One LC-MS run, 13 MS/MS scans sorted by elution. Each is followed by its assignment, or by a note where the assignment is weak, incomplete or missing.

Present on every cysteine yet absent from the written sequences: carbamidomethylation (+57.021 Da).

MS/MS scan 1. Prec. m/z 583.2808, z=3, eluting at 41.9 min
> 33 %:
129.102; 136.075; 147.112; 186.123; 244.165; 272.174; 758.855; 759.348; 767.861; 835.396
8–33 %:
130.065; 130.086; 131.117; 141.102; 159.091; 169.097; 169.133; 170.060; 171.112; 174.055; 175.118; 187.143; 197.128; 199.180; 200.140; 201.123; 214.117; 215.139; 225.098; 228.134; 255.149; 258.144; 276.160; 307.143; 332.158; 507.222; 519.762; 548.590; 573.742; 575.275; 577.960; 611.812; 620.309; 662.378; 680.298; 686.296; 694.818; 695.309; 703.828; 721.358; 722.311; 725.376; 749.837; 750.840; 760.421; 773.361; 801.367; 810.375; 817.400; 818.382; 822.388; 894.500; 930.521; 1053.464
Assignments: y1-H2O at 129.10 | a2 at 186.12 | y14-NH3²⁺ at 759.35 | y14²⁺ at 767.86 | y1 at 147.11 | y14-H2O²⁺ at 758.86 | y13²⁺ at 703.83 | y1-NH3 at 130.09 | y13-H2O²⁺ at 694.82 | y13-NH3²⁺ at 695.31 | y15²⁺ at 817.40 | b2 at 214.12 | y2-H2O at 258.14 | y2 at 276.16
Suggested sequence: NVQVNGAAVPQQDLEK with a calcium ion in place of two protons (+37.947 Da); the site is not settled - outside chance, 35%

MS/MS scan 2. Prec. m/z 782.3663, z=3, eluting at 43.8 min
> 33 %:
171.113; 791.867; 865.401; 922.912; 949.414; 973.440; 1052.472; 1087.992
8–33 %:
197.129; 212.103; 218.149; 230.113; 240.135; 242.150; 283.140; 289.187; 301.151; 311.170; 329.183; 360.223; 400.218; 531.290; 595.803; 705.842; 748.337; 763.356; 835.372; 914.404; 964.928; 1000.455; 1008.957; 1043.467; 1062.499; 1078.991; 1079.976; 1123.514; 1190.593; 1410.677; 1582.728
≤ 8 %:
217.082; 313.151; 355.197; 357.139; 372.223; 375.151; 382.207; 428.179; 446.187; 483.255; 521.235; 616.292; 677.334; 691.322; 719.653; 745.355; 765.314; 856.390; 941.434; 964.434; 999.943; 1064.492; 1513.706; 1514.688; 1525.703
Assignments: b2 at 171.11 | y19²⁺ at 973.44 | y17²⁺ at 865.40 | y16²⁺ at 791.87 | y22²⁺ at 1087.99 | y18²⁺ at 922.91 | y21²⁺ at 1052.47 | y10 at 949.41 | y11 at 1062.50 | y20²⁺ at 1008.96 | y14²⁺ at 705.84 | b3 at 242.15 | y9 at 835.37 | b8 at 763.36 | b4-H2O at 311.17 | y14 at 1410.68 | internal-AAS-H2O at 212.10 | y8 at 748.34 | y2 at 218.15 | y23²⁺ at 1123.51 | y3 at 289.19 | b4 at 329.18 | y12 at 1190.59 | y22-H2O²⁺ at 1078.99 | internal-AAS at 230.11 | y6 at 531.29 | b5 at 400.22 | y16 at 1582.73 | internal-AASA at 301.15 | y21-H2O²⁺ at 1043.47 | y18-NH3²⁺ at 914.40 | y19-NH3²⁺ at 964.93 | y4 at 360.22 | y20-NH3²⁺ at 1000.46 | y12²⁺ at 595.80 | y7 at 691.32 | b5-H2O at 382.21 | b7 at 616.29 | y13²⁺ at 677.33 | internal-SATD at 375.15 | b8-H2O at 745.36 | y15 at 1525.70 | a5 at 372.22 | y19-H2O²⁺ at 964.43 | y20-H2O²⁺ at 999.94 | y17-H2O²⁺ at 856.39 | internal-TD at 217.08 | b6-H2O at 483.26
Suggested sequence: VAASATDFGN(+0.98)GYKLNSGCGNAAAK - secure, 98%

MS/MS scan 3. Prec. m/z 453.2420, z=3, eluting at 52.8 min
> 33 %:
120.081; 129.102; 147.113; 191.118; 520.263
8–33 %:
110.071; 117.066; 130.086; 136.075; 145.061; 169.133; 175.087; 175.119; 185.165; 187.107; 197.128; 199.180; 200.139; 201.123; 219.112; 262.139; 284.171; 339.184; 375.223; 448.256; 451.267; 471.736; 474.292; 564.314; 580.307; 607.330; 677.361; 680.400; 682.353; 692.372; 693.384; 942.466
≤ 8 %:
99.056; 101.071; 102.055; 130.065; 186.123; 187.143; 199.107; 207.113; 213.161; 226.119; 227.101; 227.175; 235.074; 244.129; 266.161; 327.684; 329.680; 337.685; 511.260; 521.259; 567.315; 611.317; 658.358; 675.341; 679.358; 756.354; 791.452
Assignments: immonium F at 120.08 | a2 at 191.12 | y1-H2O at 129.10 | y1 at 147.11 | y9²⁺ at 520.26 | b2 at 219.11 | immonium H at 110.07 | y8²⁺ at 471.74 | y1-NH3 at 130.09 | y8 at 942.47 | y2 at 284.17 | y2-H2O at 266.16 | immonium E at 102.06 | y9-H2O²⁺ at 511.26
Suggested sequence: AFVPPEADFVHK at M+1 - favoured, 70%

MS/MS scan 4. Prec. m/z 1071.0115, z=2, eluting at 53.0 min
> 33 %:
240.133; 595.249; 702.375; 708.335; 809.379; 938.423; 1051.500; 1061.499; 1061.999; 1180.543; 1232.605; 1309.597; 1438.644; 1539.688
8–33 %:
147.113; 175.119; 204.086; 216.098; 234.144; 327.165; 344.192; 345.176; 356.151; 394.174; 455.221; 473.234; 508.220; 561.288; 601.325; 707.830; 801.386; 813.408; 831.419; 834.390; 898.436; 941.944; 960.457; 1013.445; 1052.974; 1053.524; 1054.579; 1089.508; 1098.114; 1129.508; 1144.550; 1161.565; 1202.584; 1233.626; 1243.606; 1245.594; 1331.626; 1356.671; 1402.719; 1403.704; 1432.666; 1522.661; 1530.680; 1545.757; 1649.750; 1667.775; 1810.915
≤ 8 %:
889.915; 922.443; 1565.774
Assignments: y5 at 595.25 | y13 at 1539.69 | parent-NH3²⁺ at 1062.00 | y7 at 809.38 | b3-H2O at 240.13 | parent-H2O²⁺ at 1061.50 | y6 at 708.34 | y8 at 938.42 | y9 at 1051.50 | y11 at 1309.60 | y10 at 1180.54 | b7 at 702.38 | y12 at 1438.64 | y3 at 394.17 | y14 at 1667.78 | y4 at 508.22 | y16²⁺ at 941.94 | b12 at 1331.63 | b10 at 1089.51 | b4 at 345.18 | b9 at 960.46 | y14²⁺ at 834.39 | b5-H2O at 455.22 | y2 at 234.14 | b11 at 1202.58 | b4-H2O at 327.17 | b5 at 473.23 | internal-SQ at 216.10 | b8 at 831.42 | b14 at 1545.76 | y13-NH3 at 1522.66 | internal-SQK at 344.19 | y1 at 147.11 | b13 at 1432.67 | b13-H2O²⁺ at 707.83 | b8-H2O at 813.41 | b6 at 601.33 | y14-H2O at 1649.75 | y15-NH3²⁺ at 889.92
Suggested sequence: ASVSQKTEEELETLSNCSK at M+1 - secure, 99%

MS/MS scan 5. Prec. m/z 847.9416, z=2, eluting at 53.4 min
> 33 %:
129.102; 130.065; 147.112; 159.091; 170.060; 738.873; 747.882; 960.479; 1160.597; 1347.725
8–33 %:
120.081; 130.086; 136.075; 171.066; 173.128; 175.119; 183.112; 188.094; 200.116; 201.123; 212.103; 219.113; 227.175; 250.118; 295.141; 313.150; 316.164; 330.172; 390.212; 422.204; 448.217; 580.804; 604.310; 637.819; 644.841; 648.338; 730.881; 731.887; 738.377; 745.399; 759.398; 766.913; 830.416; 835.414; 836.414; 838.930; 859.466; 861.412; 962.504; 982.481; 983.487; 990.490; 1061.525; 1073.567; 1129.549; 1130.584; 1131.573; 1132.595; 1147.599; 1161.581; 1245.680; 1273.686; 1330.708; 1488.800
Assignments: y14²⁺ at 747.88 | y1-H2O at 129.10 | b12 at 1160.60 | immonium W at 159.09 | y1 at 147.11 | y14-H2O²⁺ at 738.87 | immonium Y at 136.08 | a2 at 173.13 | y1-NH3 at 130.09 | a12 at 1132.60 | b13 at 1273.69 | b2 at 201.12 | b12²⁺ at 580.80 | b14 at 1330.71 | internal-PGG at 212.10 | a13 at 1245.68 | internal-PGGTYK at 604.31 | b11 at 1061.53 | parent-H2O²⁺ at 838.93 | b10 at 990.49 | b2-H2O at 183.11 | y3 at 422.20 | internal-PGGT at 313.15
Suggested sequence: LSPGGTYKADAVIGW(+31.99)K - uncertain, 40%

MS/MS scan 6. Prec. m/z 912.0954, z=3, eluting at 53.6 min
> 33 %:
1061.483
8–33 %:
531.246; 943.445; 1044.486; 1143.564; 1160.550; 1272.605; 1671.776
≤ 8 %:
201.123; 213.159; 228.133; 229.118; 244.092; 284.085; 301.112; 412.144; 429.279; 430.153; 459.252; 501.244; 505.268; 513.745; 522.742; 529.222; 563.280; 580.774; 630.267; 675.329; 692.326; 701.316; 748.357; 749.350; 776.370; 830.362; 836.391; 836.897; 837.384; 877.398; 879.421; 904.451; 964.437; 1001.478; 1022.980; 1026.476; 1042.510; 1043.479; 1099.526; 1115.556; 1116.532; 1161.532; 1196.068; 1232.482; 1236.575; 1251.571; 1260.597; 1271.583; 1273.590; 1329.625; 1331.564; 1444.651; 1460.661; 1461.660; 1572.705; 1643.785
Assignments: y10 at 1061.48 | y10²⁺ at 531.25 | b10 at 1143.56 | b8 at 943.45 | y11 at 1160.55 | b11 at 1272.61 | b9 at 1044.49 | b15 at 1671.78 | b14 at 1572.71 | b13 at 1444.65 | b15²⁺ M+1 at 836.90 | y9 at 964.44 | b9-H2O at 1026.48 | y7 at 748.36 | internal-GDQ at 301.11 | b15²⁺ at 836.39 | b7 at 830.36 | internal-EGDQ at 430.15 | internal-TV at 201.12 | internal-NE at 244.09 | a15 at 1643.79 | y5 at 505.27 | y8 at 877.40 | y11²⁺ at 580.77 | b10-H2O²⁺ at 563.28 | y10-H2O at 1043.48 | y14 M+1 at 1461.66 | b12 at 1329.63 | internal-LN at 228.13 | b6 at 701.32 | y14 at 1460.66 | b9-H2O²⁺ at 513.75 | y12-NH3 at 1271.58 | internal-VE at 229.12
Suggested sequence: DDSRLNEITVEGDQVPSENESSGVR at M+2 - secure, 99%

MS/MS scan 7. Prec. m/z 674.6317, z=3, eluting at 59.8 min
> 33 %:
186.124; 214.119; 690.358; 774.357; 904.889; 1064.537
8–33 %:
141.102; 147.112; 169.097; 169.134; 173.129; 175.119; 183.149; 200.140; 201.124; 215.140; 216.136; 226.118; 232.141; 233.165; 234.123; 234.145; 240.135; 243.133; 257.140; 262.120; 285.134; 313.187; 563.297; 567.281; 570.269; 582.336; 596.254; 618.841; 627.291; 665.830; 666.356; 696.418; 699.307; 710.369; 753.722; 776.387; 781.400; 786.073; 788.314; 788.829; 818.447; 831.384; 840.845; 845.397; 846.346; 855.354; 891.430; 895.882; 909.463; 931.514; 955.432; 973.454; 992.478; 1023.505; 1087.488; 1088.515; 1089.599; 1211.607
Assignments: a2 at 186.12 | b2 at 214.12 | y15²⁺ at 904.89 | y2 at 234.15 | y15-H2O²⁺ at 895.88 | y14²⁺ at 855.35 | y1 at 147.11 | b10²⁺ at 596.25 | y14-H2O²⁺ at 846.35 | y7 at 831.38 | y5 at 567.28 | b7 at 776.39 | y2-H2O at 216.14 | b3 at 313.19
Suggested sequence: NVVGYDKDYVYTFADSK plus a calcium ion in place of two protons (+37.947 Da), site not determined - uncertain, 40%

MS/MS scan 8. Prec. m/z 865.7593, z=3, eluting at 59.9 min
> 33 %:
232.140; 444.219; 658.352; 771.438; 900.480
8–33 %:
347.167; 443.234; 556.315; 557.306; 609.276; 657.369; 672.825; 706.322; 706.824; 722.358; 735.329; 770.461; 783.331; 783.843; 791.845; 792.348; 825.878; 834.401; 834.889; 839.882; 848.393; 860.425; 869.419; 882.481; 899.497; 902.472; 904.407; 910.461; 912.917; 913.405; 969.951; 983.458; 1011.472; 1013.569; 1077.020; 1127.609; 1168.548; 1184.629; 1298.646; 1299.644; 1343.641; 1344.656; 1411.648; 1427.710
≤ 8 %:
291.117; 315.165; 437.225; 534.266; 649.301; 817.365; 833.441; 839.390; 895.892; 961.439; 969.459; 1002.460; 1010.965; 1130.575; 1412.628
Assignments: y4 at 444.22 | y8 at 900.48 | y2 at 232.14 | y6 at 658.35 | y7 at 771.44 | y9 at 1013.57 | y12 at 1299.64 | y11 at 1184.63 | b16²⁺ at 848.39 | b15²⁺ M+1 at 792.35 | b8 at 869.42 | b17²⁺ at 912.92 | b15²⁺ at 791.85 | y5 at 557.31 | b9 at 983.46 | b19-NH3²⁺ at 1011.47 | b15-NH3²⁺ at 783.33 | y3 at 347.17 | b17-NH3²⁺ at 904.41 | b7 at 722.36 | b11 at 1168.55 | y10 at 1127.61 | b16-NH3²⁺ at 839.88 | b13²⁺ M+1 at 706.82 | b13²⁺ at 706.32 | b6 at 609.28 | b13 at 1411.65 | y13 at 1427.71 | b19-H2O²⁺ at 1010.97 | b3-H2O at 291.12 | b16-H2O²⁺ at 839.39 | b18²⁺ at 969.46 | b4 at 437.23
Suggested sequence: GNHKGDLFNGQQDGNIEITLPN(+0.98)GR - secure, 99%

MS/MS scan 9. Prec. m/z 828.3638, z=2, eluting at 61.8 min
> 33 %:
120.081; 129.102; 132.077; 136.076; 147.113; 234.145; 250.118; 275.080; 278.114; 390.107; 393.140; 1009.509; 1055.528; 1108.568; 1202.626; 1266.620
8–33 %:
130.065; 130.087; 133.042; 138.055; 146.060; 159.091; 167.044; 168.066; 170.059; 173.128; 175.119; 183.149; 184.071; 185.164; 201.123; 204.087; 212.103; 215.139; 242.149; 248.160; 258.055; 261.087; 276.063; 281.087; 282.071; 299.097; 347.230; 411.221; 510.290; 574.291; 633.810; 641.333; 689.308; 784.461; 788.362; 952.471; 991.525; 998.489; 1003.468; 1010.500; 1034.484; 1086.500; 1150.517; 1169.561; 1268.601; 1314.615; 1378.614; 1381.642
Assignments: y1-H2O at 129.10 | b2 at 275.08 | y11 at 1266.62 | immonium Y at 136.08 | b3 at 390.11 | y2 at 234.15 | y1 at 147.11 | y11-CH4SO at 1202.63 | y9 at 1055.53 | y9-CH4SO at 991.53 | b2-NH3 at 258.06 | y11²⁺ at 633.81 | y3 at 347.23 | y1-NH3 at 130.09 | y8 at 998.49 | y10 at 1169.56 | y4 at 510.29 | immonium C(cam) at 133.04 | y6 at 788.36 | y5 at 641.33 | y12 at 1381.64
Suggested sequence: NCDPNGPLM(+15.99)MYISK - favoured, 70%

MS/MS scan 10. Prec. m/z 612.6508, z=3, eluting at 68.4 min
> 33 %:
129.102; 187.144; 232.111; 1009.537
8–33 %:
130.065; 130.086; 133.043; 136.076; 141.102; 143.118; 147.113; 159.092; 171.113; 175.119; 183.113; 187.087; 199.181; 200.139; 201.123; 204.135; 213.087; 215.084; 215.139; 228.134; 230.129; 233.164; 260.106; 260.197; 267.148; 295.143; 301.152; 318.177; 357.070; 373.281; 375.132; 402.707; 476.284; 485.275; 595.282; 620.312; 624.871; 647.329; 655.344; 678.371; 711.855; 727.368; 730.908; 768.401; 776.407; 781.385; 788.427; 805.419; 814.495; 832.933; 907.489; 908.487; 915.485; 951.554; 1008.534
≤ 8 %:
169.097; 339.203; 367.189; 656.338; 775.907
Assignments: a2 at 232.11 | y1-H2O at 129.10 | y3²⁺ at 187.14 | y1 at 147.11 | y13²⁺ at 730.91 | b2 at 260.11 | y1-NH3 at 130.09 | y2 at 260.20 | y14²⁺ at 788.43 | a1 at 133.04 | b3 at 375.13 | y11²⁺ at 624.87 | y8 at 951.55 | y8²⁺ at 476.28 | y7 at 814.50 | y3 at 373.28
Suggested sequence: CVDPDSPLHNDLVLLK at M+1 - secure, 99%

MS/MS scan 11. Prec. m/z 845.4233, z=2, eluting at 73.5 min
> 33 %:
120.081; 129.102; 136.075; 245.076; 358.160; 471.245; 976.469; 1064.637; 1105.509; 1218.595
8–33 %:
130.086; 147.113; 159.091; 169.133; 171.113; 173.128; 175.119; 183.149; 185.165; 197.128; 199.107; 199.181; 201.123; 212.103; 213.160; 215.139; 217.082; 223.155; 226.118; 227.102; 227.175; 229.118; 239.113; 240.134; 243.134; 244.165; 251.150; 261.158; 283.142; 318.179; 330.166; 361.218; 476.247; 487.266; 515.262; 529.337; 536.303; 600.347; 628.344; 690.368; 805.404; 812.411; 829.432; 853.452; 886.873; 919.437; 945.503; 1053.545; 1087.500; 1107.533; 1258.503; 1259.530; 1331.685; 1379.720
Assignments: b3 at 358.16 | b2 at 245.08 | y11 at 1218.60 | y9 at 976.47 | y10 at 1105.51 | b4 at 471.25 | y1 at 175.12 | y12 at 1331.69 | y7 at 805.40 | a2 at 217.08 | y3 at 361.22 | y8 at 919.44 | a3 at 330.17 | y4 at 476.25 | y10-H2O at 1087.50
Suggested sequence: DELILEGNSLEDVSR at M+1 - secure, 99%

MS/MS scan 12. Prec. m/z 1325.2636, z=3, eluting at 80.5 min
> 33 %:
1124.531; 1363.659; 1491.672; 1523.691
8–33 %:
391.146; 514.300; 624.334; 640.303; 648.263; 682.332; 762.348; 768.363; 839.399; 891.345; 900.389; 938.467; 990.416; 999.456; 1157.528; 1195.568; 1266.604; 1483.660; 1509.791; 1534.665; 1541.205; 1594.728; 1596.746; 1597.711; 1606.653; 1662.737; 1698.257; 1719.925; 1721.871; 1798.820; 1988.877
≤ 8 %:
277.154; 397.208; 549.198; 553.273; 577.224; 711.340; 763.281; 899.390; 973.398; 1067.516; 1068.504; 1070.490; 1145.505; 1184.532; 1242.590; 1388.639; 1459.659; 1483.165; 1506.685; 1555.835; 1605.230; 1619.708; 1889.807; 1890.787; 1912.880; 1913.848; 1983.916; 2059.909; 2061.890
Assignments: y15 at 1363.66 | y29²⁺ at 1491.67 | y12 at 1124.53 | y16 at 1523.69 | y17 at 1594.73 | y8 at 768.36 | y9 at 839.40 | b8 at 990.42 | y13 at 1195.57 | y10 at 938.47 | b7 at 891.35 | y15²⁺ at 682.33 | b3 at 391.15 | y6 at 640.30 | y33²⁺ at 1698.26 | y29-NH3²⁺ M+1 at 1483.66 | b16 at 1988.88 | y32²⁺ at 1662.74 | y19 at 1798.82 | y14 at 1266.60 | y30²⁺ at 1541.21 | y16²⁺ at 762.35 | b5 at 648.26 | internal-CMWA at 549.20 | b17 at 2059.91 | b4 at 577.22 | y11 at 1067.52 | y5 at 553.27 | y7 at 711.34 | b8-NH3 at 973.40 | y29-NH3²⁺ at 1483.17 | y31²⁺ at 1605.23 | b15 at 1889.81 | b6 at 763.28
Suggested sequence: VCMWADQVPECRVEEVANGFACPAAGEVAGASGSFSR at M+2 - secure, 99%

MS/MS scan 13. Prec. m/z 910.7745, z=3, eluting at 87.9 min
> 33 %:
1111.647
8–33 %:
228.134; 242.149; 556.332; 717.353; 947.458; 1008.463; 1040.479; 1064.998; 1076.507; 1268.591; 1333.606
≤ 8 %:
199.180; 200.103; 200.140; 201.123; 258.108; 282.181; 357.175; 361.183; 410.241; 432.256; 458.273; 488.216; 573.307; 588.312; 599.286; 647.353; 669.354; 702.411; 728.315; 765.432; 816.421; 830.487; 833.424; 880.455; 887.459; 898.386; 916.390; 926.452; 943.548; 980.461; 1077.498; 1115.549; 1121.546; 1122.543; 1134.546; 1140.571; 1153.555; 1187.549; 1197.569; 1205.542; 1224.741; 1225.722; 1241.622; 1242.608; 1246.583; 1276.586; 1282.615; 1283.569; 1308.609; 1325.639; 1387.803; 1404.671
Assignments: y12 at 1333.61 | y6 at 717.35 | y9 at 1076.51 | y8 at 947.46 | b2 at 242.15 | y10 at 1205.54 | internal-DLQ at 357.18 | y7 at 816.42 | y5 at 588.31 | b10-H2O at 1122.54 | y3 at 361.18 | b10 at 1140.57 | y10-H2O at 1187.55 | b8 at 926.45 | y11 at 1276.59 | b12 at 1282.62 | b6 at 669.35 | internal-DAA at 258.11
Suggested sequence: QIADLQEQVDAALGAEEMVENLGER at M+2 - secure, 98%

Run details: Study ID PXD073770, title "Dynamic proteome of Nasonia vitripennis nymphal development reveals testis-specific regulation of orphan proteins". organism=Nasonia vitripennis. Protein digestion was performed with trypsin. Measured on Q Exactive HF.